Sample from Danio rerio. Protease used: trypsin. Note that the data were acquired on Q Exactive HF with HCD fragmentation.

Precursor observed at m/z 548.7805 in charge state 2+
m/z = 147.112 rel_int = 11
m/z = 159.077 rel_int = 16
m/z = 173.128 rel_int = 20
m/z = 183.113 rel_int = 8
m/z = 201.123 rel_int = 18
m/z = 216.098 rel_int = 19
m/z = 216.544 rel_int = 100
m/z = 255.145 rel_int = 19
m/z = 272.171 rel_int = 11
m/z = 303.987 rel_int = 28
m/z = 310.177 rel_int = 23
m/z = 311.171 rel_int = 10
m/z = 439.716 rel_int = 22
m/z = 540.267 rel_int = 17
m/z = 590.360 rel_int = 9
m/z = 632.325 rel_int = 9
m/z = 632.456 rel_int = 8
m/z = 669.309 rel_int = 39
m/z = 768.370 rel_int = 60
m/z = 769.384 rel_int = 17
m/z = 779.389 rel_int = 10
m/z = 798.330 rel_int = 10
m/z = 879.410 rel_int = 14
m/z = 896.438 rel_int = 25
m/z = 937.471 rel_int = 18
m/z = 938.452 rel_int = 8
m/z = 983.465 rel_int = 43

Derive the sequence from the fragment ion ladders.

For precursor m/z 548.7805 and charge 2+: neutral mass 1095.546 Da.

y ladder as read from the C-terminus, with water plus a proton (19.018) as the base:
y1 147.112: +128.094 = K
y2 310.177: +163.065 = Y
y4 540.267: +230.090 = tentatively E + T, or M + V, order unknown
y5 669.309: +129.042 = E
y6 768.370: +99.061 = V
y7 896.438: +128.068 = Q
y8 983.465: +87.027 = S
Final y -> MH+: 113.09 = L/I

From these steps alone: LSQVE{230.090}YK. Mass does not tell L from I, so L stands for either.

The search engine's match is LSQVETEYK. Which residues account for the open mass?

The gap of 230.090 is TE, calculated 230.090.
Peptide mass: 1095.545 Da (calculated).

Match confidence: very high, 99%
Labelled peaks:
147.112,y1
173.128,a2
183.113,b2-H2O
201.123,b2
216.098,SQ internal
310.177,y2
311.171,b3-H2O
439.716,y7-H2O^2
540.267,y4
669.309,y5
768.370,y6
879.410,y7-NH3
896.438,y7
983.465,y8